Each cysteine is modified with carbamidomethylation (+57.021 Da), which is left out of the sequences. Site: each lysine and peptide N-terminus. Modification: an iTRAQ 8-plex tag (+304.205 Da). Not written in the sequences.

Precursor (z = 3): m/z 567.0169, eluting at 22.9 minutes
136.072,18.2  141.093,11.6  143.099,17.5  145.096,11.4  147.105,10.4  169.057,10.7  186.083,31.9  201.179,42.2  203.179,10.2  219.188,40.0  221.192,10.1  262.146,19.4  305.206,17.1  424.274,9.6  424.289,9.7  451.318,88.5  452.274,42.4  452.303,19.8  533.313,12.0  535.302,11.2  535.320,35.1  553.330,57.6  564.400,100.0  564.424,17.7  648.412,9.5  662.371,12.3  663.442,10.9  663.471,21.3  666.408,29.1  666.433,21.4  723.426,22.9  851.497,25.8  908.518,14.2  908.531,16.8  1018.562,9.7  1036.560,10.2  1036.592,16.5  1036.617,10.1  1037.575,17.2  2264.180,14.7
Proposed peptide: FTLGQGQVIK
P(correct): 99%
Alternatives: none close
Mass error: -0.1 ppm | Explained intensity: 52% | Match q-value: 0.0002 | Order taken from the database: none
Identified fragments:
* 564.400 = y(2)
* 451.318 = y(1)
* 553.330 = b(2)
* 452.274 = b(1)
* 535.320 = b(2)-H2O
* 666.408 = b(3)
* 851.497 = b(5)
* 723.426 = b(4)
* 663.471 = y(3)
* 908.518 = b(6)
* 1036.560 = b(7)
* 1018.562 = b(7)-H2O
* 424.289 = a(1)
* 648.412 = b(3)-H2O

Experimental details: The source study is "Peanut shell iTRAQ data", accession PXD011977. The sample under study is from Arachis hypogaea. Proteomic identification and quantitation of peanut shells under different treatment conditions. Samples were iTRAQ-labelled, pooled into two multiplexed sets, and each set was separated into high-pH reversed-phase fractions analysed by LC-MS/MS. Experimental condition: run type: fraction series; material: shell; extract: high-pH reversed-phase peptide fraction; itraq channels: mixed treatment conditions. Proteolytic enzyme: trypsin. The data come from TripleTOF 5600.